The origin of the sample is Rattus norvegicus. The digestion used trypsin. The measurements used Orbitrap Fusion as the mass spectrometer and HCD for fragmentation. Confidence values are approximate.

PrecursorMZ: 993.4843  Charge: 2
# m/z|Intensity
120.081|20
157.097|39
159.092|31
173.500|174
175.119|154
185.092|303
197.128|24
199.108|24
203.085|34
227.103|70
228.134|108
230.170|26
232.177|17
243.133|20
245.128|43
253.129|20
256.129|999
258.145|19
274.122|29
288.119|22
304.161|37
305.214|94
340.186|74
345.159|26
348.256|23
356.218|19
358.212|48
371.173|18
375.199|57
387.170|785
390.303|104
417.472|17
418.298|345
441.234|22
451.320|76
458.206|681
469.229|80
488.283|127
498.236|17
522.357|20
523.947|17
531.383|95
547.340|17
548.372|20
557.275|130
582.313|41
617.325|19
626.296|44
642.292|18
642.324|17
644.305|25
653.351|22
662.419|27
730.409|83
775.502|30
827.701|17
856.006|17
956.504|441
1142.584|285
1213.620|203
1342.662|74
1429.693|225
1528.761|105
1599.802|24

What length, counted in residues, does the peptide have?
18 residues in total.

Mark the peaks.
y1 175.119; y2 304.161; y3 375.199; y4 488.283; y5 617.325; y6 730.409; y8 956.504; y9 1142.584; y10 1213.620; y11 1342.662; y12 1429.693; y13 1528.761; y14 1599.802; b2 185.092; b3 256.129; b4 387.170; b5 458.206; b6 557.275; b7 644.305; b7-H2O 626.296; a2 157.097; a3 228.134; PE-CO internal 199.108; AM internal 203.085; PE internal 227.103; EL internal 243.133; AVS internal 258.145; AAM internal 274.122; SEA internal 288.119; PEL internal 340.186; AAMA internal 345.159; LEL internal 356.218; PELE internal 469.229; PELEL internal 582.313; PELELA internal 653.351; imm(W) 159.092

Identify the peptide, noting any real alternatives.
[Acetyl]-AAAMAVSEAWPELELAER (confident, 99%)

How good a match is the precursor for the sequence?
Theoretical m/z 993.4855; mass error -1.2 ppm.

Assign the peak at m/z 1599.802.
Ion y14 is the peak at m/z 1599.802: the last 14 residues (AVSEAWPELELAER), charge 1+.

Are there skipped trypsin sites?
It has none.

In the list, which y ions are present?
y1, y2, y3, y4, y5, y6, y8, y9, y10, y11, y12, y13 and y14.